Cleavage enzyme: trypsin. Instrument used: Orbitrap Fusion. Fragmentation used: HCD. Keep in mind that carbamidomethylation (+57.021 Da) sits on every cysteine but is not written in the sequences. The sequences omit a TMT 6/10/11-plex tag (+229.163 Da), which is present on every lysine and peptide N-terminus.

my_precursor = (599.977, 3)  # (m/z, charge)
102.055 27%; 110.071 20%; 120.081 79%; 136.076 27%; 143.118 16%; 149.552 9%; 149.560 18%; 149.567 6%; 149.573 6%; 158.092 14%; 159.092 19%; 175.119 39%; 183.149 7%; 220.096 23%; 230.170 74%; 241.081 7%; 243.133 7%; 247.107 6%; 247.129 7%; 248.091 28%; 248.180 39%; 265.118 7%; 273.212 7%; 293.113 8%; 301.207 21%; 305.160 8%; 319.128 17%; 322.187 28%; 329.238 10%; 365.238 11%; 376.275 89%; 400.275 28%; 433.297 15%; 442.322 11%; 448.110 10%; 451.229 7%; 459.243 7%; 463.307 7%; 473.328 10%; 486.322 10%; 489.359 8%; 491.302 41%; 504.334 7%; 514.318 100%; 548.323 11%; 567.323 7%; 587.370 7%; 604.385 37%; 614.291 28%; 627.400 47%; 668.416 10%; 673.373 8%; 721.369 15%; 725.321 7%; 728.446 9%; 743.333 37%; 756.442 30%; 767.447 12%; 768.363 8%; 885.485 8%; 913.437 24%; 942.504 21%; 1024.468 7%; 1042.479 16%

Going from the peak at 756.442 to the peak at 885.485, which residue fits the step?
gap=129.043; residue=glutamate (E); residue mass=129.043

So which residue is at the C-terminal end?
Arginine, R.

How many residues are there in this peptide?
Number of residues: 13.

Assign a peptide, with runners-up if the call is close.
1. AVNLEEGIEYEFR (prob. 99%)

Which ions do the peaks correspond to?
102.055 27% imm E; 110.071 20% ?; 120.081 79% imm F; 136.076 27% imm Y; 143.118 16% ?; 149.552 9% ?; 149.560 18% ?; 149.567 6% ?; 149.573 6% ?; 158.092 14% y1-NH3; 159.092 19% ?; 175.119 39% y1; 183.149 7% ?; 220.096 23% ?; 230.170 74% intact tag; 241.081 7% ?; 243.133 7% internal-LE; 247.107 6% ?; 247.129 7% ?; 248.091 28% ?; 248.180 39% ?; 265.118 7% internal-EY-CO; 273.212 7% a1; 293.113 8% internal-EY; 301.207 21% b1; 305.160 8% y2-NH3; 319.128 17% ?; 322.187 28% y2; 329.238 10% ?; 365.238 11% ?; 376.275 89% ?; 400.275 28% b2; 433.297 15% ?; 442.322 11% ?; 448.110 10% ?; 451.229 7% y3; 459.243 7% ?; 463.307 7% ?; 473.328 10% ?; 486.322 10% a3; 489.359 8% ?; 491.302 41% ?; 504.334 7% ?; 514.318 100% b3; 548.323 11% ?; 567.323 7% ?; 587.370 7% ?; 604.385 37% ?; 614.291 28% y4; 627.400 47% b4; 668.416 10% ?; 673.373 8% ?; 721.369 15% ?; 725.321 7% y5-H2O; 728.446 9% a5; 743.333 37% y5; 756.442 30% b5; 767.447 12% ?; 768.363 8% ?; 885.485 8% b6; 913.437 24% y7; 942.504 21% b7; 1024.468 7% y8-H2O; 1042.479 16% y8

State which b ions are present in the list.
b1, b2, b3, b4, b5, b6 and b7.